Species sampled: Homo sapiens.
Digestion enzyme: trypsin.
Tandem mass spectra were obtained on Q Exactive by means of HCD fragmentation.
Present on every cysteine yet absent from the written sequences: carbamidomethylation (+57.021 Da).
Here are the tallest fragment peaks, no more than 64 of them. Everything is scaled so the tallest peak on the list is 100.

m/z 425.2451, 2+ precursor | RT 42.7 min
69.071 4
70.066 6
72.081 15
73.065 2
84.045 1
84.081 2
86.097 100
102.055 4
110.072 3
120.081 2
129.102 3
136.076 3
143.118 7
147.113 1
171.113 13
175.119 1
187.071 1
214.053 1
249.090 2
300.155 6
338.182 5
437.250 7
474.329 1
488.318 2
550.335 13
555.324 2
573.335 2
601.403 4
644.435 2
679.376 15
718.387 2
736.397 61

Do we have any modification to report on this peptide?
No.

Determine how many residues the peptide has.
It has 7 residues.

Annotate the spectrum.
338.182 = y2; 437.250 = y3; 550.335 = y4; 679.376 = y5; 736.397 = y6; 171.113 = b2; 300.155 = b3; 718.387 = y6-H2O; 143.118 = a2; 187.071 = int(GE); 72.081 = Imm-V; 84.045 = Imm-E-H2O; 86.097 = Imm-L/I; 102.055 = Imm-E; 136.076 = Imm-Y

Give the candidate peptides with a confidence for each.
IGELVRY - 0.99

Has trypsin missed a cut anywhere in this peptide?
1 missed: after R6.

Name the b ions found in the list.
b2 and b3.

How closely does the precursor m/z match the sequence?
Compared with the calculated m/z (425.2451), the error amounts to +0.1 ppm.